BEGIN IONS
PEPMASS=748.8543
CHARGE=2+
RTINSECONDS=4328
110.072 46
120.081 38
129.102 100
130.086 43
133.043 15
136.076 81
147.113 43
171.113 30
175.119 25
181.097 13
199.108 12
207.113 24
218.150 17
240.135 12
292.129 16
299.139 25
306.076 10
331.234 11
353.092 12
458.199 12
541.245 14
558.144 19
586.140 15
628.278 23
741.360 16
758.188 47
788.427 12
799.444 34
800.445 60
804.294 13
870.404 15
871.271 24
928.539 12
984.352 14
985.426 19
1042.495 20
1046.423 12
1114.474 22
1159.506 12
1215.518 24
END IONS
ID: LAPTEDELSC(+57.02)FSK
ID confidence: 99%
Modified residues: carbamidomethylation on C10
Precursor mass error: +5.1 ppm
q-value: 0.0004
From protein: Activating transcription factor 7-interacting protein 1 (Atf7ip, Q7TT18)
Organism: Mus musculus
Order not fixed by the main ion series: L1-P3, C10-S12
Fragment matches: Imm-F at 120.081; y1-H2O at 129.102; y1-NH3 at 130.086; Imm-C(cam) at 133.043; y1 at 147.113; y4 at 541.245; y5 at 628.278; y6 at 741.360; y7 at 870.404; y8 at 985.426; y9 at 1114.474; y10 at 1215.518

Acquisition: Sample from Mus musculus. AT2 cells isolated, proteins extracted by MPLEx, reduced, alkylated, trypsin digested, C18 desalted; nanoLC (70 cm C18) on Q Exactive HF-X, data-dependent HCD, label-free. Experimental condition: strain: C57BL/6J; material: isolated lung alveolar type 2 cells; genotype: Sftpc I73T knock-in with Emc3 deletion in AT2 cells (I73T/CreERT;Emc3 flox/flox). Digest: trypsin. Precursor fragmentation: HCD.